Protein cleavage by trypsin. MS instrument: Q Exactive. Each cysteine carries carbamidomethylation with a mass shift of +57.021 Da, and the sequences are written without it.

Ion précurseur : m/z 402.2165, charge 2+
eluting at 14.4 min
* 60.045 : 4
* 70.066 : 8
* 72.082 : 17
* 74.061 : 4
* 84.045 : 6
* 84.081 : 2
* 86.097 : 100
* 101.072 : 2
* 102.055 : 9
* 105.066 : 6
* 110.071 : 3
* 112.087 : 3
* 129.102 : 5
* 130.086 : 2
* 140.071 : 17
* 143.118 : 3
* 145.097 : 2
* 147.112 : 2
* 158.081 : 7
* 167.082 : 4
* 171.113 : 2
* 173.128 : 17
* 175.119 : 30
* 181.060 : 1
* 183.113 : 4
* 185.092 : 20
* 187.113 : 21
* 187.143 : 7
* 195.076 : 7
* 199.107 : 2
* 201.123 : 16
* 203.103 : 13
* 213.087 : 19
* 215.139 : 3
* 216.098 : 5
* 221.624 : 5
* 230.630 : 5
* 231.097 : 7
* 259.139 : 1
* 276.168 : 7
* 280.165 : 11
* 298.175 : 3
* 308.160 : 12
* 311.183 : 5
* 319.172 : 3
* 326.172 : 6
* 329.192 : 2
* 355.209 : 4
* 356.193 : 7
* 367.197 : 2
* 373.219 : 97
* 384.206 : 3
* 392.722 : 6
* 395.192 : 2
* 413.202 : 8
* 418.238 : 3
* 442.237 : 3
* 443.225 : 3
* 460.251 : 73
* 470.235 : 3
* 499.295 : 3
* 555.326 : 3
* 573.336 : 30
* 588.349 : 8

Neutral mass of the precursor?
Computed: 802.418 Da. Method: (m/z − 1.00728) × 2.

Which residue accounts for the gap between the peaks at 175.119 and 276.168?
Observed 101.049, residue mass 101.048, matched to threonine (T).

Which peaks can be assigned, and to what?
- y1+, 175.12
- y2+, 276.17
- y3+, 373.22
- y4+, 460.25
- y4++, 230.63
- y5+, 573.34
- b2+, 231.10
- y2-NH3+, 259.14
- y3-H2O+, 355.21
- y3-NH3+, 356.19
- y4-H2O+, 442.24
- y4-NH3+, 443.23
- y4-H2O++, 221.62
- y5-H2O+, 555.33
- b2-H2O+, 213.09
- b3-H2O+, 326.17
- b4-H2O+, 413.20
- a1+, 102.06
- a2+, 203.10
- internal SP-H2O, 167.08
- internal PT-CO, 171.11
- internal LS-CO, 173.13
- internal LS-H2O, 183.11
- internal SP, 185.09
- internal TL-CO, 187.14
- internal PT, 199.11
- internal LS, 201.12
- internal TL, 215.14
- internal LSP-H2O, 280.17
- internal LSP, 298.18
- imm. S, 60.05
- imm. P, 70.07
- imm. T, 74.06
- imm. E-H2O, 84.05
- imm. L/I, 86.10
- imm. R-NH3, 112.09

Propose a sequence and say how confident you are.
ETLSPTR, probability 0.99

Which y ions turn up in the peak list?
y1, y2, y3, y4 and y5.

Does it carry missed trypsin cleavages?
No missed sites.

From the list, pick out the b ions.
b2.

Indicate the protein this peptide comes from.
Trigger factor (tig, Q0RPH4), residues 6 to 12.